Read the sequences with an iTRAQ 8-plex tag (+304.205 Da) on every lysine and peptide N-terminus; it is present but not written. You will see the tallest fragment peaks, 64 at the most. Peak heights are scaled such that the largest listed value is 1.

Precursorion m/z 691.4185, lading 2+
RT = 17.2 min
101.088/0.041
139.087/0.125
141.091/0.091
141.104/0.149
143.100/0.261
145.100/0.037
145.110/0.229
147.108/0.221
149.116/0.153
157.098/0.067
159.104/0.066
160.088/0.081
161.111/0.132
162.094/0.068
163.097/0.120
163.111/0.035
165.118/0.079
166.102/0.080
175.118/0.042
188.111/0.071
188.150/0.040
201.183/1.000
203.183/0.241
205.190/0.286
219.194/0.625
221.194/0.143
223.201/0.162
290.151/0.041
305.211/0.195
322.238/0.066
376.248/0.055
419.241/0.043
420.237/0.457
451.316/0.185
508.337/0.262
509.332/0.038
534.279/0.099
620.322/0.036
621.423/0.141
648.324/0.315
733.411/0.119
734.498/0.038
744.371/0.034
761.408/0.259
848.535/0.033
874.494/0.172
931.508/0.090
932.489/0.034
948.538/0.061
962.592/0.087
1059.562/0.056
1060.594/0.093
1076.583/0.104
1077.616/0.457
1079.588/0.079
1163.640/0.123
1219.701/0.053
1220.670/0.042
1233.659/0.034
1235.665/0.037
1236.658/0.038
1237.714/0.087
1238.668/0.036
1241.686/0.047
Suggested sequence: DNNILGK - 0.50 / DNNLLGK - 0.50
These differ only by I and L, which have the same mass.
Observed mass: 1380.822 Da
Peaks accounted for (first sequence): 305.211 intact tag, 420.237 b1, 451.316 y1, 508.337 y2, 534.279 b2, 620.322 a3, 621.423 y3, 648.324 b3, 733.411 a4, 734.498 y4, 744.371 b4-NH3, 761.408 b4, 848.535 y5, 874.494 b5, 931.508 b6, 962.592 y6

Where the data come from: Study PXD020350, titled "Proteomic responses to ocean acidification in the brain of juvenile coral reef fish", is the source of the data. Species sampled: Acanthochromis polyacanthus. The sample: material: whole brain; time: juvenile, 5 weeks old; extract: protein, tryptic peptides, SCX fractionated; mixed channels: control and elevated CO2 (short-term, long-term, inter-generational) for sensitive and tolerant parental phenotypes. Peptides were generated by digestion with trypsin. The mass spectrometer used for acquisition was Q Exactive HF.